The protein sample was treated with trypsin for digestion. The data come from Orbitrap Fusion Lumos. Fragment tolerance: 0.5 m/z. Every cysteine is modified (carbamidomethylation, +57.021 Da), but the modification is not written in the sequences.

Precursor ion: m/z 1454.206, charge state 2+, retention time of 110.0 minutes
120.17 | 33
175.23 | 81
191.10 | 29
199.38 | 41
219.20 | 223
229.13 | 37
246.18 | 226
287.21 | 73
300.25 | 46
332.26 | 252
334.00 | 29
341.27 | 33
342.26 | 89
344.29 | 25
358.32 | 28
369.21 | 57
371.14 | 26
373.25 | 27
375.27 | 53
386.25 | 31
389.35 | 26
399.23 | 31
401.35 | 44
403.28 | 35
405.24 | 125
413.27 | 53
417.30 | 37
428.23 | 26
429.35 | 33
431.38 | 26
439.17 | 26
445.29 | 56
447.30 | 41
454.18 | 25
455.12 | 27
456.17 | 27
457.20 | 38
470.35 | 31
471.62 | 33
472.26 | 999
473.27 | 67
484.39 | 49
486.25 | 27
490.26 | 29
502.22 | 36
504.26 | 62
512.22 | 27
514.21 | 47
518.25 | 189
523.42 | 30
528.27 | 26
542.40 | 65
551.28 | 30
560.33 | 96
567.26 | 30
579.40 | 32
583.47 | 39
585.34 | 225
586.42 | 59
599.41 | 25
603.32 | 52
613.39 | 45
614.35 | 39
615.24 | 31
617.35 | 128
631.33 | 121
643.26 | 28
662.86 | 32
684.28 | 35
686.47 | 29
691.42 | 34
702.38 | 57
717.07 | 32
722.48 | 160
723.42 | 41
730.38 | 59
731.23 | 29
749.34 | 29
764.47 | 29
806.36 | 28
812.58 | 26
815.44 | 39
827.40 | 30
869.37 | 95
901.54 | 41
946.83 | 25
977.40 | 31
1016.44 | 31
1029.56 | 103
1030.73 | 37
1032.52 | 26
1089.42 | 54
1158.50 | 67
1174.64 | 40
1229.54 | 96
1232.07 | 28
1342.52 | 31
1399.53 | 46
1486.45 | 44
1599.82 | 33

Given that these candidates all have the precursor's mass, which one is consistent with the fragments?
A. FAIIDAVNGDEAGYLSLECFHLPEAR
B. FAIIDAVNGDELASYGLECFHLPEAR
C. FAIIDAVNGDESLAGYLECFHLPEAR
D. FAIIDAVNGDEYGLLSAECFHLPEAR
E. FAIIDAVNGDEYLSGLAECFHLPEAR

Answer: E, FAIIDAVNGDEYLSGLAECFHLPEAR.

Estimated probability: 0.99
Matched peaks: [(175.23, "y1"), (191.10, "a2"), (219.20, "b2"), (229.13, "y2-NH3"), (246.18, "y2"), (332.26, "b3"), (375.27, "y3"), (417.30, "a4"), (445.29, "b4"), (472.26, "y4"), (473.27, "y4 13C"), (542.40, "b5-H2O"), (560.33, "b5"), (585.34, "y5"), (586.42, "y5 13C"), (603.32, "a6"), (613.39, "b6-H2O"), (631.33, "b6"), (702.38, "a7"), (722.48, "y6"), (723.42, "y6 13C"), (730.38, "b7"), (731.23, "b7 13C"), (827.40, "b8-NH3"), (869.37, "y7"), (901.54, "b9"), (1016.44, "b10"), (1029.56, "y8"), (1030.73, "y8 13C"), (1032.52, "y18++"), (1158.50, "y9"), (1229.54, "y10"), (1232.07, "y22++"), (1599.82, "y14")]